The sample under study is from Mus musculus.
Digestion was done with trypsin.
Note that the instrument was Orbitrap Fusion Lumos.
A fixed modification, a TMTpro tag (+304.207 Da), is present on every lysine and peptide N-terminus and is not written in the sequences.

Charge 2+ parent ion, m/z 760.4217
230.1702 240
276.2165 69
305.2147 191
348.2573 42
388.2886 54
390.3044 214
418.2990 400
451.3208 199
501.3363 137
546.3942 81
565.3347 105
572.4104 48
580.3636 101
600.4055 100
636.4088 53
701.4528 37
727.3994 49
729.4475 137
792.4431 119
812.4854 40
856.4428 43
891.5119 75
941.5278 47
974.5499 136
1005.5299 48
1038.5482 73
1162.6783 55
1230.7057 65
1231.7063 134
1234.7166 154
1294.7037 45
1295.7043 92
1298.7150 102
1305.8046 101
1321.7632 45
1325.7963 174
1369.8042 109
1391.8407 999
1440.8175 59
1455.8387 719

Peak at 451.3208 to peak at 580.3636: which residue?
The spacing of 129.0428 matches glutamate (E), whose residue mass is 129.0426.

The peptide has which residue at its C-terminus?
Lysine [K].

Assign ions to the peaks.
y1 +K 451.32; y2 +E 580.36; y3 +M(+15.99) 727.40; y4 +E 856.44; b1 +L 418.30; b2 +M(+15.99) 565.33; y4-CH4SO 792.44; y5-CH4SO 891.51; y6-CH4SO 1038.55; b2-CH4SO 501.34; b3-CH4SO 600.41; b4-CH4SO 729.45; b6-CH4SO 1005.53; a1 390.30; a3 636.41; cleaved tag 305.21

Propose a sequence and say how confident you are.
LM(+15.99)VEM(+15.99)EK - confident

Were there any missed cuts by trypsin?
Zero.